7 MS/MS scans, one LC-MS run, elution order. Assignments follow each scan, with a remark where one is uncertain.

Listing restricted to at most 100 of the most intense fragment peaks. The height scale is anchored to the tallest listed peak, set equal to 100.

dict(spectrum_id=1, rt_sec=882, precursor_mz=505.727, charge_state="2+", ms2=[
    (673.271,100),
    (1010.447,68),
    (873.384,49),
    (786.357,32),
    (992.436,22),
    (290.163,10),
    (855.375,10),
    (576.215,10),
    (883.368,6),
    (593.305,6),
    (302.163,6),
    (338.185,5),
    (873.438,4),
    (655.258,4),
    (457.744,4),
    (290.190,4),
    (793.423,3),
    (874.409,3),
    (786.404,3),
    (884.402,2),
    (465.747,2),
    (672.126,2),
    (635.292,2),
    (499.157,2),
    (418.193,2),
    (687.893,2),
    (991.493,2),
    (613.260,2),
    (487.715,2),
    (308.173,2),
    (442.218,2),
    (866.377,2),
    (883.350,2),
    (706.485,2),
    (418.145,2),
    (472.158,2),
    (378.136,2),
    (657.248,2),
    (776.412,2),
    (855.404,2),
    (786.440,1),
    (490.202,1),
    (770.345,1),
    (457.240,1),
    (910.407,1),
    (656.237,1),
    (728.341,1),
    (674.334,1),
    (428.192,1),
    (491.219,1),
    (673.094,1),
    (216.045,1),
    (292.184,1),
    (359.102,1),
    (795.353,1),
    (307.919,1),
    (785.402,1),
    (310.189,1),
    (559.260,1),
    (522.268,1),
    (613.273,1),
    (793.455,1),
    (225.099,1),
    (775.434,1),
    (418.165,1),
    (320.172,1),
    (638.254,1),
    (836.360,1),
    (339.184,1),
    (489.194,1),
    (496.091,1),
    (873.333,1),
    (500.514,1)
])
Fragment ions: y5 at 673.271, p at 1010.447, y7 at 873.384, y6 at 786.357, y7-H2O at 855.375, y4 at 576.215, b6 at 593.305, b3 at 338.185, y5-H2O at 655.258, internal PSAY[+79.9663] at 499.157, y2 at 418.145, y3-NH3 at 472.158, y5-NH3 at 656.237, y7-H2O++ at 428.192, a3 at 310.189, b5 at 522.268, b2 at 225.099, b3-H2O at 320.172, y3 at 489.194
Proposed peptides:
1. HSLPSAY[+79.9663]R (secure, 99%)
Monoisotopic mass: 1009.4382 Da
Source protein: Splicing factor, suppressor of white-apricot homolog (SFSWAP, Q12872)
Species: Homo sapiens

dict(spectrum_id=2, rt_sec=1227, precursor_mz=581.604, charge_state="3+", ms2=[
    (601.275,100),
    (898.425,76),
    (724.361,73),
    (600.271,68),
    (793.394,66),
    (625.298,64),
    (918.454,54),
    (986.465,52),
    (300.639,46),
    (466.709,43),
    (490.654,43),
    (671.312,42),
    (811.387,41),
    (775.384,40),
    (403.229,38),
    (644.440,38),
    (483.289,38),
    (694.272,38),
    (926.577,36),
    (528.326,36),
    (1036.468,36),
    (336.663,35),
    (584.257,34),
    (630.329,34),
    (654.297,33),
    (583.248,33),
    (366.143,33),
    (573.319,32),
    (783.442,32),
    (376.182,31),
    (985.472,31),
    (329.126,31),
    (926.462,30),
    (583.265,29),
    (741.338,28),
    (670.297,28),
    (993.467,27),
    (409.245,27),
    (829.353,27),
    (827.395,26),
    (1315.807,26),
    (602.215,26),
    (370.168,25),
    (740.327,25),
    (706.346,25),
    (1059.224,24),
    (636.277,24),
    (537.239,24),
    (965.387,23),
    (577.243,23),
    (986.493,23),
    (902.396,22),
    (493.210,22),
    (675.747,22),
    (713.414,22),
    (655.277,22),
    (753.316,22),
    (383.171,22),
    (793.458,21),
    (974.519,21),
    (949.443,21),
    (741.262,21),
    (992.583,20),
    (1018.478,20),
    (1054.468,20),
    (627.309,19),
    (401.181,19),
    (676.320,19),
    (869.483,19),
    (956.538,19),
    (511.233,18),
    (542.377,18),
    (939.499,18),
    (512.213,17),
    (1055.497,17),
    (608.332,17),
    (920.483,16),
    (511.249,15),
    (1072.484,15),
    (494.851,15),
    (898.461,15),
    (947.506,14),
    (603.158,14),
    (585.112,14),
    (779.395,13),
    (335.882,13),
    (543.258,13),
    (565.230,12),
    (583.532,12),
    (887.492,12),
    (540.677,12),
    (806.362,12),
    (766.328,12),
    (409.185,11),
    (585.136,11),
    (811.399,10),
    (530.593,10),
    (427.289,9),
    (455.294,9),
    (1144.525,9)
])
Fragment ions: y8 at 898.425, y6 at 724.361, b6 at 600.271, y7-H2O at 793.394, y5 at 625.298, b7 at 671.312, b7-NH3 at 654.297, b6-NH3 at 583.248, y9 at 985.472, b8-H2O at 740.327, y6-H2O at 706.346, y7-H3PO4 at 713.414, b4-H2O at 383.171, y10-H3PO4 at 974.519, y10-H2O at 1054.468, b4 at 401.181, b5-H2O at 511.233, b5-NH3 at 512.213, y10 at 1072.484, y9-H3PO4 at 887.492, y7 at 811.399
Proposed peptides:
1. QGQSQAASSSSVTS[+79.9663]PIK (probable, 85%)
2. QGQSQAASSSSVT[+79.9663]SPIK (outside chance, 15%)
The peaks do not settle the modification site.
Monoisotopic mass: 1741.7884 Da
Source protein: Cyclin-T2 (CCNT2, O60583)
Species: Homo sapiens

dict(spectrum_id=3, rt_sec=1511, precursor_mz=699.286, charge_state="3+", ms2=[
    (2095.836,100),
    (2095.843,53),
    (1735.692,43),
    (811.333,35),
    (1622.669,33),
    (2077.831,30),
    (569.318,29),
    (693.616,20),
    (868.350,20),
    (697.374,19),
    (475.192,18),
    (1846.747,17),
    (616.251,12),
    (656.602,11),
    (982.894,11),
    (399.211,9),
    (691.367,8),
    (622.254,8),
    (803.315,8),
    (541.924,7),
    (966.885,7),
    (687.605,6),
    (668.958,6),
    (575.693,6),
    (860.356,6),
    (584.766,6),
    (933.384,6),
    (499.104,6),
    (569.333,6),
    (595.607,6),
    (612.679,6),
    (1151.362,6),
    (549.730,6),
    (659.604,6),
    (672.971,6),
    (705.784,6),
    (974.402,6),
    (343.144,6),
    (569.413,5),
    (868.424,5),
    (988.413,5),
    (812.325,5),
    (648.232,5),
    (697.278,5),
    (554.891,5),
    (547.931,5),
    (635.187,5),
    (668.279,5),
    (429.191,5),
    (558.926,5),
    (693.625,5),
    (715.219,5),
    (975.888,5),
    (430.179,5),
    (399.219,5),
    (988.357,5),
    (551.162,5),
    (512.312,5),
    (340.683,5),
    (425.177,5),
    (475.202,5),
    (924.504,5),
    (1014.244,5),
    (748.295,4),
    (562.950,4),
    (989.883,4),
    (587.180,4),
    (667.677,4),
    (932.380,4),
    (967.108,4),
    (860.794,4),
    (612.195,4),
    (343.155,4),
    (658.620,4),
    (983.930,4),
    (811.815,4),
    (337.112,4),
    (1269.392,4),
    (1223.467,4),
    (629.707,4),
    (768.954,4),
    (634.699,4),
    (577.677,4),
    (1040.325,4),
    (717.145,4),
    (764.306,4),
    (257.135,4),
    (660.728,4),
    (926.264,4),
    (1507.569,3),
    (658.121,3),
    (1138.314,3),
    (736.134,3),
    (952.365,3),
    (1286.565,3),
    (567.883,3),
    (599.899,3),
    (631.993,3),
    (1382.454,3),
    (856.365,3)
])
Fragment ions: p at 2095.843, y13 at 1735.692, y12++ at 811.333, y5 at 569.318, p-NH3+++ at 693.616, y13++ at 868.350, y6 at 697.374, y14-NH3 at 1846.747, y15++ at 982.894, y3 at 399.211, y10++ at 705.784, y15-NH3++ at 974.402, b3-H2O at 343.144, y10-NH3++ at 697.278, b6-H2O at 668.279, y6-NH3++ at 340.683, b4 at 475.202, y8 at 924.504, y14++ at 932.380, b9-NH3 at 1269.392, y11-NH3 at 1507.569, b15-H2O++ at 952.365, b10-NH3 at 1382.454
Proposed peptides:
1. MTQNPNY[+79.9663]Y[+79.9663]NLQGISHR (secure, 99%)
Monoisotopic mass: 2094.8384 Da
Source protein: U5 small nuclear ribonucleoprotein 200 kDa helicase (SNRNP200, O75643)
Species: Homo sapiens

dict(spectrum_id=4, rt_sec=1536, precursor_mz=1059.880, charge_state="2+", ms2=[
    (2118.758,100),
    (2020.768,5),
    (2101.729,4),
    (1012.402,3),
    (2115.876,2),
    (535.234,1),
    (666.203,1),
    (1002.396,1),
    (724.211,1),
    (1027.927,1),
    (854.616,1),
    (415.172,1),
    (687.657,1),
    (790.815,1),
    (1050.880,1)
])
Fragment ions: p at 2118.758, b8-H3PO4 at 1012.402, y5 at 535.234, b3 at 415.172, p-H2O++ at 1050.880
Proposed peptides:
1. NNWS[+79.9663]FDHEEESEGDTDK (uncertain, 40%)
2. NNWSFDHEEES[+79.9663]EGDTDK (outside chance, 15%)
3. none of these (uncertain, 45%)
The peaks do not settle the modification site.

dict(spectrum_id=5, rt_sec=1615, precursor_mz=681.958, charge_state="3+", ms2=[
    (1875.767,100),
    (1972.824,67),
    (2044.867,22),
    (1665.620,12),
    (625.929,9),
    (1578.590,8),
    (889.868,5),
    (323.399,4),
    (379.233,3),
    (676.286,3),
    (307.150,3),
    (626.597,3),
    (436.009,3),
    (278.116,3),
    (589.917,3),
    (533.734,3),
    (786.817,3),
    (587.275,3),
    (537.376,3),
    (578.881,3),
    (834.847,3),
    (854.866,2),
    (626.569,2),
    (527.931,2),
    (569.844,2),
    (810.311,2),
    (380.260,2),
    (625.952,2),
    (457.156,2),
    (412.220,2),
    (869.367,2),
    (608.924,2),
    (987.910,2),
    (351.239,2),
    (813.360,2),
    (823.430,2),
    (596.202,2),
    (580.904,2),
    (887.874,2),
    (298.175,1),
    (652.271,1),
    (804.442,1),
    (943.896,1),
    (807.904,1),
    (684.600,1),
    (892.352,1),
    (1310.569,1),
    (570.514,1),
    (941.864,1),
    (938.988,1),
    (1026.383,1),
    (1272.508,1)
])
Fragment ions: y15 at 1875.767, y16 at 1972.824, y13 at 1665.620, y15+++ at 625.929, y12 at 1578.590, y14++ at 889.868, b4 at 379.233, p-NH3+++ at 676.286, y6 at 810.311, b15++ at 869.367, a4 at 351.239, internal PLS at 298.175
Proposed peptides:
1. APPLSSSTIHY[+79.9663]EC[+57.0215]VDC[+57.0215]K (probable, 90%)
Monoisotopic mass: 2042.8479 Da
Source protein: Zinc finger protein 574 (ZNF574, Q6ZN55)
Species: Homo sapiens

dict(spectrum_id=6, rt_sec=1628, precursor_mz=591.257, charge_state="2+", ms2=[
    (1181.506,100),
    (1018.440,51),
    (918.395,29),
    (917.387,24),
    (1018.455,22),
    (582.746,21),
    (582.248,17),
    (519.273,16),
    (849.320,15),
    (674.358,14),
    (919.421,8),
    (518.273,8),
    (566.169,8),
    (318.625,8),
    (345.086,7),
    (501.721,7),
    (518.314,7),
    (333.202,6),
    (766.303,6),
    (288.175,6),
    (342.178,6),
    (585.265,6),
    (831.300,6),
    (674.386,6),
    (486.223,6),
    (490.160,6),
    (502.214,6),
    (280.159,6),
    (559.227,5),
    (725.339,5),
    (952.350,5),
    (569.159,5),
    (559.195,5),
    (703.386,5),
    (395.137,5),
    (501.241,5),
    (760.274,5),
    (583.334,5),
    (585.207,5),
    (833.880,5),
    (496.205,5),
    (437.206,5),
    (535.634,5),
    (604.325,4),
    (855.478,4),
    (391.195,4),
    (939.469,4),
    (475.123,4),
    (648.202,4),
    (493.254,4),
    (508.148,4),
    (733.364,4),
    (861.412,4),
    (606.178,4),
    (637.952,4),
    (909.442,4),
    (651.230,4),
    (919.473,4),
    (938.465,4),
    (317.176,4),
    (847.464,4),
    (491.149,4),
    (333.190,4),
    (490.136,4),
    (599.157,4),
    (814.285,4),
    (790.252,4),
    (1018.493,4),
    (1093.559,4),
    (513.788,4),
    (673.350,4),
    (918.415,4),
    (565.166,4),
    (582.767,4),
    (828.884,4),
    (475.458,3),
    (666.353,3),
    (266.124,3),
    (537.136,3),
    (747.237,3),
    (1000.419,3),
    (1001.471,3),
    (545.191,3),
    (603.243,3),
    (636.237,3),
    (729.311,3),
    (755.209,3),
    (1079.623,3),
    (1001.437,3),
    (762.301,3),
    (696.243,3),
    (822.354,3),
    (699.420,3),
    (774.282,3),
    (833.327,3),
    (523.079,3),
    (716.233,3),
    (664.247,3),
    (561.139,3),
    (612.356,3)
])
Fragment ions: p at 1181.506, y8 at 1018.440, y7 at 917.387, p-NH3++ at 582.746, p-H2O++ at 582.248, b7 at 849.320, y6 at 674.358, y4 at 518.273, internal GVNA at 342.178, b7-H2O at 831.300, y4-NH3 at 501.241, b6-H2O at 760.274, b3 at 508.148, y2 at 333.190, b3-H2O at 490.136, b4 at 565.166, y8-H2O at 1000.419, b5 at 664.247
Proposed peptides:
1. YTY[+79.9663]GVNAWK (secure, 99%)
Monoisotopic mass: 1180.4954 Da
Source protein: Zinc finger MYM-type protein 2 (ZMYM2, Q9UBW7)
Species: Homo sapiens

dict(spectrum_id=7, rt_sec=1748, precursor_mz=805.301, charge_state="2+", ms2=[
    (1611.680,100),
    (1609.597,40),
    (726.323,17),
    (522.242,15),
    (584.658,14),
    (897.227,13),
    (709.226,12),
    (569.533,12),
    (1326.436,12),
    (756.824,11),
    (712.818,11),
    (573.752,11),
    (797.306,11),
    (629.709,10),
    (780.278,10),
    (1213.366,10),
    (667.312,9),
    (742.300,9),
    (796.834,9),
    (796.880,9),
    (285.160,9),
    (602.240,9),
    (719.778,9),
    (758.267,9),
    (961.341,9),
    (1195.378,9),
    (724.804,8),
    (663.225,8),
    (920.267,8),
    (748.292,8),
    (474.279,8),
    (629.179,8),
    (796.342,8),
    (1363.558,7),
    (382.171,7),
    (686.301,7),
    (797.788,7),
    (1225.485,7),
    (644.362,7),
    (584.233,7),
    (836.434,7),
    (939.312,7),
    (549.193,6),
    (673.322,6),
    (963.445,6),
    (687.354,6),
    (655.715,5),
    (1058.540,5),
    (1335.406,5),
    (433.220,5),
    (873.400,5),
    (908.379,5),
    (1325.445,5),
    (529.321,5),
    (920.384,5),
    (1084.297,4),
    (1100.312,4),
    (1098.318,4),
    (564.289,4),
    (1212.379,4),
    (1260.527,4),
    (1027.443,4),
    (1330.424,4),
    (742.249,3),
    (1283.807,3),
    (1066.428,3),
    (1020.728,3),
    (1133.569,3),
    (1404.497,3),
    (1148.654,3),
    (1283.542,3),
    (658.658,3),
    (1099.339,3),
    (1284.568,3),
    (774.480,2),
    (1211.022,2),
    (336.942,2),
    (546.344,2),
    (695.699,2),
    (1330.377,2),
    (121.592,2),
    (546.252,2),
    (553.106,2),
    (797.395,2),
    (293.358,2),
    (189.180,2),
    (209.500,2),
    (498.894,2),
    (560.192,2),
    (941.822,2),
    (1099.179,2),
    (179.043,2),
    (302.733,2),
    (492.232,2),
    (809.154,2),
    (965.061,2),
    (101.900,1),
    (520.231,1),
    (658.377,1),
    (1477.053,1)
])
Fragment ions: y4 at 709.226, b3 at 285.160, y10++ at 719.778, y9++ at 663.225, y6-H2O at 920.267, y11++ at 748.292, y3 at 549.193, y9 at 1325.445, y7 at 1098.318, y8 at 1212.379
Proposed peptides:
1. NGLLNC[+57.0215]NDC[+57.0215]Y[+79.9663]MR (probable, 90%)
Monoisotopic mass: 1608.5884 Da
Source protein: LIM and calponin homology domains-containing protein 1 (LIMCH1, Q9UPQ0)
Species: Homo sapiens

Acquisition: Taxonomy: Homo sapiens. Sample conditions: strain: HEK293T; material: cell lysate; extract: TiO2 phosphopeptide enrichment. Proteins were subjected to digestion with trypsin.